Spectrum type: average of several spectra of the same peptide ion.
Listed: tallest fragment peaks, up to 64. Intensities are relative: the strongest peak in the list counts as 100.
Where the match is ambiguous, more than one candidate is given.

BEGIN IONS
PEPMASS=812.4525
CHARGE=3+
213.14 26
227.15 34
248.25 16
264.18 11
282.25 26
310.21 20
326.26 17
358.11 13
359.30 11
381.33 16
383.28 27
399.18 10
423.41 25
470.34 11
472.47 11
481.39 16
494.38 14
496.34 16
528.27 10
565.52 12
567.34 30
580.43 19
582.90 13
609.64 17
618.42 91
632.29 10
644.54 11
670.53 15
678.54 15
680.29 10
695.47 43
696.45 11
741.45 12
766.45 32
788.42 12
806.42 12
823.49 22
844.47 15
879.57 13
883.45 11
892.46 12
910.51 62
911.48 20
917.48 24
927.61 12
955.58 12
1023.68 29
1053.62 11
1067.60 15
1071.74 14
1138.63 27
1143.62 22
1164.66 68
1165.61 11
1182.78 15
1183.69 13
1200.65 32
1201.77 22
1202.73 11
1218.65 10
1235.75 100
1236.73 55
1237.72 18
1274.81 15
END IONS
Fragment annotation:
496.34,y(4)
567.34,y(5)
618.42,y(11)++
670.53,b(6)
695.47,y(6)
696.45,y(6) isotope
823.49,y(7)
883.45,y(17)++
910.51,y(8)
911.48,y(8) isotope
927.61,b(9)
1023.68,y(9)
1053.62,b(11)-H2O
1071.74,b(11) or b(21)-H2O++
1138.63,y(10)
1200.65,b(12)
1201.77,b(12) isotope
1218.65,y(11)-NH3
1235.75,y(11)
1236.73,y(11) isotope
Suggested sequence: IKPVIL(+6)AADGSEPDLSQQAL(+6)TEK
Posterior probability: 98%
Molecular formula: C94[13C]12H179N27O37
Calculated mass: 2434.3358 Da
Bonds covered: 10 of 22
Taxon: Escherichia coli
Order not fixed by the main ion series: I1-L6, A7-D9, G10-E12, L20-K23

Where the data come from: The sample material stems from Escherichia coli. The experiment used HCD for fragmentation. Fragment masses are of low resolution, good to about 0.5 m/z.